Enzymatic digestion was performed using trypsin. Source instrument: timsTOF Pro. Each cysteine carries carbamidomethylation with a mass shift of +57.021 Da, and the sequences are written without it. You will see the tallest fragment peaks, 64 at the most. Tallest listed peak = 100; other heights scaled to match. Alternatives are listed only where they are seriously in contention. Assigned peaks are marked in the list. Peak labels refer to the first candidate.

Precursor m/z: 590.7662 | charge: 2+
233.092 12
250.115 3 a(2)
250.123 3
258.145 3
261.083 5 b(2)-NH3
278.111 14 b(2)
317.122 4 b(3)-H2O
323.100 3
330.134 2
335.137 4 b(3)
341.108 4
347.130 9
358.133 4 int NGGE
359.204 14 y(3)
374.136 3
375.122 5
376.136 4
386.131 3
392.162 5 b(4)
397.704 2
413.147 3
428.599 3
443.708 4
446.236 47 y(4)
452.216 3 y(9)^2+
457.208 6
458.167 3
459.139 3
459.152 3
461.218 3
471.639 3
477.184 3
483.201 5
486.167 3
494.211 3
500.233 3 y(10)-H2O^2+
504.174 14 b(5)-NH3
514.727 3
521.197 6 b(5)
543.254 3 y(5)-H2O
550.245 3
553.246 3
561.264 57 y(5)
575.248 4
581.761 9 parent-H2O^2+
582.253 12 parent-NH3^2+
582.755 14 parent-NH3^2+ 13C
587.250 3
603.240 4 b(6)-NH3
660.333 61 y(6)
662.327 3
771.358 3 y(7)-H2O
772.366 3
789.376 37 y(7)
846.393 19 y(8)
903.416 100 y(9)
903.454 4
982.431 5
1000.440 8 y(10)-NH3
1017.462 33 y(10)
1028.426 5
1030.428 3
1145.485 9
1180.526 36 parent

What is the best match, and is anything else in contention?
YNGGEVDSPSR
Reliability: 99%
Alternative assignments: none found

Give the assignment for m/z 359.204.
mz=359.204; ion=y(3); description=the last 3 residues (PSR), charge 1+